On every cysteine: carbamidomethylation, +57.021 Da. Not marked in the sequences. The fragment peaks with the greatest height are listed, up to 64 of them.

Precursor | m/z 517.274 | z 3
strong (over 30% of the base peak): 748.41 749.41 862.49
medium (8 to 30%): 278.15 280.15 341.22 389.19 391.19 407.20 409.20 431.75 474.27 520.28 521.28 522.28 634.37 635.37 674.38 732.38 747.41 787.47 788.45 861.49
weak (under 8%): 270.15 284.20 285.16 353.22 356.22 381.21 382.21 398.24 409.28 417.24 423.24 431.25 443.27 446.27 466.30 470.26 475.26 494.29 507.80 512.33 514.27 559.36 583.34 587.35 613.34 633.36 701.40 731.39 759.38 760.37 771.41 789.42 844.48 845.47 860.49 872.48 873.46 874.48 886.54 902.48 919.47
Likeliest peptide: MLVSTVMSNIGLER [90%]
Theoretical neutral mass: 1548.8004 Da; Backbone bonds with an ion: 5 of 13; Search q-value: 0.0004; Protein: Phosphoglucosamine mutase (glmM, Q1D498); Protein positions: 290-303; Species: Myxococcus xanthus; Order taken from the database: M1-V6, M7-S8, L12-R14
Fragment ions: {"y3": 417.24, "y4": 474.27, "b5-18": 514.27, "y5": 587.35, "b6-18": 613.34, "y6": 701.40, "y7-17": 771.41, "y8": 919.47}
Likely co-fragmented peptide: GLINLIEMK, 2+, precursor 515.80. Ions: y2 278.15, b3 284.20, b4 398.24, y3 407.20, y4 520.28, y5 633.36, y6 747.41, y7 860.49

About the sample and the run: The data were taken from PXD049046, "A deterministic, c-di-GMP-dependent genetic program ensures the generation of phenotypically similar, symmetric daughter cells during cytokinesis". Taxon: Myxococcus xanthus. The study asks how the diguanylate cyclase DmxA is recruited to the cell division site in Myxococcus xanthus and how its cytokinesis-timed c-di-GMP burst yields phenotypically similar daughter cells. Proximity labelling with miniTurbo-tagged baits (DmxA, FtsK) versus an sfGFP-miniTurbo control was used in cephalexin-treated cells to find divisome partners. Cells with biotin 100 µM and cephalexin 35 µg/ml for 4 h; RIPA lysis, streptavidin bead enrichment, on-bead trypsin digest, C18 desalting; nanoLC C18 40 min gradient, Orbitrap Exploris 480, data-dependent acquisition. Experimental condition: material: cells; treatment: biotin 100 µM and cephalexin 35 µg/ml; time: 4 h; medium: 1% CTT liquid medium; extract: streptavidin enrichment of biotinylated proteins, on-bead tryptic digest. Digestion protease: trypsin. Peptides were fragmented with HCD and the spectra were recorded on Orbitrap Exploris 480.